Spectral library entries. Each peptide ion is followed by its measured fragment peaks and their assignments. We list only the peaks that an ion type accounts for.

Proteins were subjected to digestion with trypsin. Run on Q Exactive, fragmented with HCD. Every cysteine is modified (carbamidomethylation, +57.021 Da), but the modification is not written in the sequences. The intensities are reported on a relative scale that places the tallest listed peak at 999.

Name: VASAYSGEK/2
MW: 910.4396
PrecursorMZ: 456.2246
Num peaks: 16
72.081 999 Imm-V
84.044 168 Imm-E-H2O
84.081 325 Imm-K-NH3
102.055 194 Imm-E
129.101 404 y1-H2O
130.086 51 y1-NH3
136.075 183 Imm-Y
143.117 655 a2
147.112 200 y1
171.112 306 b2
333.174 112 y3
420.204 178 y4
583.268 117 y5
654.310 36 y6
741.336 223 y7
812.368 64 y8
How sure: very high

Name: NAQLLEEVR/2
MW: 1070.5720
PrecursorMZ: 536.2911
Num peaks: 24
84.044 292 Imm-E-H2O
86.096 935 Imm-L/I
87.055 168 a1
101.071 781 Imm-Q
102.055 61 Imm-E
158.091 999 a2
175.118 326 y1
186.086 470 b2
200.102 183 int(AQ)
214.154 218 int(QL-CO)
242.148 153 int(QL)
257.159 51 y2-NH3
274.185 468 y2
296.131 56 b3-H2O
297.118 195 b3-NH3
314.144 439 b3
403.225 218 y3
427.226 58 b4
434.744 158 y7-H2O(2+)
532.269 344 y4
645.351 701 y5
758.436 750 y6
869.462 197 y7-NH3
886.495 316 y7
How sure: very high

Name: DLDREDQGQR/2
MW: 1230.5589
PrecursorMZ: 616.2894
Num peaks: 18
86.097 758 Imm-L/I
88.039 57 a1
101.071 240 Imm-Q
112.087 73 Imm-R-NH3
158.093 175 y1-NH3
175.119 618 y1
201.124 662 a2
229.118 99 b2
244.093 67 int(DQ)
360.200 75 y3
444.718 566 y7(2+)
488.258 779 y4
558.774 999 y9(2+)
603.279 100 y5
607.773 258 precursor-NH3(2+)
629.288 113 b5
732.324 108 y6
744.313 738 b6
How sure: very high

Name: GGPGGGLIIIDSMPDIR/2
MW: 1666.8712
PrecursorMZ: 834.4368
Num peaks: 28
155.080 55 int(GP)
175.118 230 y1
199.179 198 int(LI-CO)
212.102 113 b3
227.174 44 int(LI)
228.134 41 int(GGL)
269.123 206 b4
288.201 999 y2
326.145 66 b5
341.218 41 int(GGLI)
342.202 42 int(IID)
365.155 112 b6-H2O
382.206 221 int(PGGGL)
383.166 165 b6
468.252 263 a7
478.238 304 b7-H2O
483.252 113 y4-NH3
495.290 116 int(PGGGLI)
496.247 232 b7
500.281 120 y4
581.335 67 a8
591.321 140 b8-H2O
609.333 126 b8
718.352 283 y6
946.454 345 y8
1059.541 479 y9
1172.636 331 y10
1342.717 39 y12
How sure: very high

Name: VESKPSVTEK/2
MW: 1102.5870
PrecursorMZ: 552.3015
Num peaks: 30
84.045 20 Imm-E-H2O
84.081 288 Imm-K-NH3
102.055 92 Imm-E
129.102 999 y1-H2O
130.086 215 y1-NH3
147.113 300 y1
198.123 97 int(SK-H2O)
201.124 465 a2
216.134 357 int(SK)
229.118 322 b2
258.145 81 y2-H2O
266.149 55 int(PSV-H2O)
276.156 61 y2
284.162 20 int(PSV)
316.151 17 b3
330.684 16 y6(2+)
377.203 125 y3
385.209 75 int(PSVT)
394.730 22 y7(2+)
438.244 70 y8(2+)
476.267 22 y4
493.762 112 y9-H2O(2+)
514.250 79 int(PSVTE)
563.305 30 y5
642.343 86 y6-H2O
660.356 719 y6
788.451 16 y7
858.451 21 y8-NH3
875.484 212 y8
1004.517 27 y9
How sure: very high